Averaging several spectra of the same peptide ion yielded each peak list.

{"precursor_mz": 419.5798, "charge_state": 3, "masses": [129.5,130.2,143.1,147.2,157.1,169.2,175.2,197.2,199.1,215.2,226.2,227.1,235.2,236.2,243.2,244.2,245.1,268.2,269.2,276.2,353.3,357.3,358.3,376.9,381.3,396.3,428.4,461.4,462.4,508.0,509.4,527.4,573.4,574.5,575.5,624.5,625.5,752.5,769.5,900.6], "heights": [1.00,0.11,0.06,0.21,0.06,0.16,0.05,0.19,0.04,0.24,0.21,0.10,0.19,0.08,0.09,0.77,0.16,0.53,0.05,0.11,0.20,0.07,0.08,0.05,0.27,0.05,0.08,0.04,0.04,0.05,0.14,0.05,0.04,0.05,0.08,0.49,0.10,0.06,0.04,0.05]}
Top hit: IEDFKPVALPK
Match confidence: 99%
Explained intensity: 41%
Bond coverage: 9 of 10
Order not fixed by the main ion series: I1-E2
Fragment assignments: 130.2 y1-NH3 | 147.2 y1 | 215.2 a2 | 226.2 y2-H2O | 243.2 b2 | 244.2 y2 | 357.3 y3 | 358.3 b3 | 376.9 y7²⁺ | 428.4 y4 | 527.4 y5 | 624.5 y6 | 625.5 y6 iso1 | 752.5 y7 | 900.6 b8

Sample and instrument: The sample was obtained from Zea mays. MS2 fragmentation method: HCD. Fragment masses are of low resolution, good to about 0.5 m/z.